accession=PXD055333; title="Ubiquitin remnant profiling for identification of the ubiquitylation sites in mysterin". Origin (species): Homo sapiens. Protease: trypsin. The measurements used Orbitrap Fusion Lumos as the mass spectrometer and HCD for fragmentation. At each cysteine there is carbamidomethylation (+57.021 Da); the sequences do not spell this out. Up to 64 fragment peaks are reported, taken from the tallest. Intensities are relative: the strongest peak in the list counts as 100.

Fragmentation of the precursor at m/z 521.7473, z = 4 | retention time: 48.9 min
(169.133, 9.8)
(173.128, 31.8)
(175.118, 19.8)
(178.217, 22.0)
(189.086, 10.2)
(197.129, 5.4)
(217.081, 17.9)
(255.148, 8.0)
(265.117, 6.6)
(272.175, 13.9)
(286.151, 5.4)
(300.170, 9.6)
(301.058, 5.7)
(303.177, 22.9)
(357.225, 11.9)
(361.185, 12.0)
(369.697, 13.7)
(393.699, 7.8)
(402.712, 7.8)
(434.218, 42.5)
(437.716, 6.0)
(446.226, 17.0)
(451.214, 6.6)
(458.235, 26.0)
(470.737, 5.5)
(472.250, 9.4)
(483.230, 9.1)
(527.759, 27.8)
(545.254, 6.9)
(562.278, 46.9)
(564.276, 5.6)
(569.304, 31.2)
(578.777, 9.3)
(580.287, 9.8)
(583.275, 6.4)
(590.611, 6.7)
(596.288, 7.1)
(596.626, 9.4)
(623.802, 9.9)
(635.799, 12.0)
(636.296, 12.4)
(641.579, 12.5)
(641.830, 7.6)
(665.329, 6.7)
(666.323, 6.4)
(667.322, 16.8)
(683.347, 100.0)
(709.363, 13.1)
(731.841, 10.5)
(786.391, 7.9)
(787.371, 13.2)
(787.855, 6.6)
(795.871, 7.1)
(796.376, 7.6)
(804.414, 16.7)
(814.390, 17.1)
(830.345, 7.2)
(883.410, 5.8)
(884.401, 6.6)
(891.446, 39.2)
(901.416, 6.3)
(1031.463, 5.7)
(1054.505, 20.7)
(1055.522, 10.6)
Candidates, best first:
#1 SIRPDNMSEYSK(+114.04)QMQR (99%)
Modifications: a diglycine remnant of ubiquitin on K12 | Formula: C84H138N28O30S2 | Calculated monoisotopic mass: 2082.9575 Da | Bonds covered: 13 of 15 | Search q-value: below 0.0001 | Measured neutral mass: 2082.960 Da | Stretches of unproven order: I2-R3, P4-D5
Ions assigned: {"173.128": "a2", "175.118": "y1", "189.086": "int SE-CO", "217.081": "int SE", "286.151": "y2-NH3", "303.177": "y2", "357.225": "b3", "402.712": "y5^2", "434.218": "y3", "437.716": "y6-NH3^2", "446.226": "y6^2", "451.214": "b8^2", "458.235": "int SK(+114.04)Q", "483.230": "int RPDN", "527.759": "y7^2", "545.254": "y4-NH3", "562.278": "y4", "569.304": "b5", "583.275": "y8-H2O^2", "635.799": "y9^2", "636.296": "y9^2 M+1", "665.329": "b6-H2O", "666.323": "y15^3", "683.347": "b6", "786.391": "a7", "796.376": "b7-H2O", "804.414": "y5", "814.390": "b7", "883.410": "b8-H2O", "884.401": "b8-NH3", "891.446": "y6", "901.416": "b8", "1054.505": "y7"}